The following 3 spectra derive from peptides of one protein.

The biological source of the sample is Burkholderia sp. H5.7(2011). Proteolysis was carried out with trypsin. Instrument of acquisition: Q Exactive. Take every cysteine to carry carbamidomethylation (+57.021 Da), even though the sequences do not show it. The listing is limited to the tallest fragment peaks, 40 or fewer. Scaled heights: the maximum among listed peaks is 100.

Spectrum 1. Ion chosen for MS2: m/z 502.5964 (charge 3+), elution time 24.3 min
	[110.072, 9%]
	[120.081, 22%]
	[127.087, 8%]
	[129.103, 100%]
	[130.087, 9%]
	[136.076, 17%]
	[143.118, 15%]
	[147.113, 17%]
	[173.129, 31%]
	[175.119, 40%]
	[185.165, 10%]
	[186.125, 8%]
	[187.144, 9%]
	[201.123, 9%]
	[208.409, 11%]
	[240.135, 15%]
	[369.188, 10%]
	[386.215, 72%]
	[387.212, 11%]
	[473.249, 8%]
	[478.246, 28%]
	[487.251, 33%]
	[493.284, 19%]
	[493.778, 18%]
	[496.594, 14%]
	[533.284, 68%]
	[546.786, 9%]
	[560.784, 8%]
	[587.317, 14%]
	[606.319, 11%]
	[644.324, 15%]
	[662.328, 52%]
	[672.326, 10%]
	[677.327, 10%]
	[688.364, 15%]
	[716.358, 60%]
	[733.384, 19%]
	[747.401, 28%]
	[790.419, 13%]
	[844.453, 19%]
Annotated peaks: 120.08 -> F immonium; 173.13 -> a2; 175.12 -> y1; 201.12 -> b2; 369.19 -> y3-NH3; 386.22 -> y3; 478.25 -> b8-H2O 2+; 487.25 -> b8 2+; 496.59 -> p-H2O 3+; 533.28 -> y4; 560.78 -> b9 2+; 587.32 -> b5; 662.33 -> y5; 688.36 -> a6; 716.36 -> b6; 790.42 -> y6; 844.45 -> b7
Peptide candidates:
* SIRETEKEFPNR (99%)

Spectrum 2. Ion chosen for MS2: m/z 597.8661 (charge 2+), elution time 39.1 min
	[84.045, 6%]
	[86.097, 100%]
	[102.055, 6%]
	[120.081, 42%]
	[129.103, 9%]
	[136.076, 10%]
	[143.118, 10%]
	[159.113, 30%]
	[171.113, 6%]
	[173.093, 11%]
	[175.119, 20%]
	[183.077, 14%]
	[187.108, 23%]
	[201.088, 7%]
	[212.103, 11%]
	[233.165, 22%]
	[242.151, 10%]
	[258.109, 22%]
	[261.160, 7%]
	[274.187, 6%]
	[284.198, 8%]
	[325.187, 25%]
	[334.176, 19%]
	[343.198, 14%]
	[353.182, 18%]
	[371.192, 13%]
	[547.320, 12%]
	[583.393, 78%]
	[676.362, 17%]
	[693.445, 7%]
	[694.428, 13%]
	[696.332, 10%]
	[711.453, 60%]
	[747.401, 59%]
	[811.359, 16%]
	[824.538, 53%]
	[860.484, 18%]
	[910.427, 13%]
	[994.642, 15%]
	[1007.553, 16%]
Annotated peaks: 84.05 -> E-H2O immonium; 86.10 -> L/I immonium; 102.06 -> a1; 143.12 -> int GL-CO; 171.11 -> int GL; 173.09 -> a2; 175.12 -> y1; 183.08 -> b2-H2O; 201.09 -> b2; 242.15 -> int IQ; 258.11 -> b3; 274.19 -> y2; 284.20 -> int GLI; 343.20 -> a4; 353.18 -> b4-H2O; 371.19 -> b4; 583.39 -> y5; 694.43 -> y6-NH3; 711.45 -> y6; 824.54 -> y7; 994.64 -> y9
Peptide candidates:
* EAGLIQPIVVR (99%)

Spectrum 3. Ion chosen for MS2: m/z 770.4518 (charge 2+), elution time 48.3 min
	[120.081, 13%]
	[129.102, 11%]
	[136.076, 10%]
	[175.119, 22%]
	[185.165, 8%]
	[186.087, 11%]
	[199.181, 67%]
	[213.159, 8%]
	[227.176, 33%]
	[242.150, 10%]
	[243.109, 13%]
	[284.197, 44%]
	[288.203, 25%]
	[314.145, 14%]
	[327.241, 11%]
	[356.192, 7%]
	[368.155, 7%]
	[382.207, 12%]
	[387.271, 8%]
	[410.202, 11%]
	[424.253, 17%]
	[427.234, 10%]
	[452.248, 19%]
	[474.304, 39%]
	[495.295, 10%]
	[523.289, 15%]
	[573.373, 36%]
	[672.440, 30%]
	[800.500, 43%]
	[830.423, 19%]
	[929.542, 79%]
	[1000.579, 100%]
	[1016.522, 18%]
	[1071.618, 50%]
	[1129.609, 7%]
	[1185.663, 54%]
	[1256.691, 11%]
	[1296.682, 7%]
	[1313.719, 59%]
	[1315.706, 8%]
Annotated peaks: 175.12 -> y1; 185.17 -> int VL-CO; 186.09 -> int AN; 199.18 -> a2; 213.16 -> int VL; 227.18 -> b2; 242.15 -> int LGA; 243.11 -> int GAN; 284.20 -> b3; 288.20 -> y2; 314.15 -> int GANA; 356.19 -> int LGAN; 387.27 -> y3; 452.25 -> b5-NH3; 474.30 -> y4; 523.29 -> b6-NH3; 573.37 -> y5; 672.44 -> y6; 800.50 -> y7; 929.54 -> y8; 1000.58 -> y9; 1071.62 -> y10; 1185.66 -> y11; 1256.69 -> y12; 1296.68 -> y13-NH3; 1313.72 -> y13
Peptide candidates:
* LLGANAAEQVVSVLR (99%)

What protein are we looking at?
Chromosome partitioning protein ParB (WK53_17090, A0AAW3N780, Burkholderia ubonensis).

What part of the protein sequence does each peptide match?
EAGLIQPIVVR (92-102), SIRETEKEFPNR (162-173), LLGANAAEQVVSVLR (210-224).

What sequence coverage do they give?
38 of 322 residues (12%).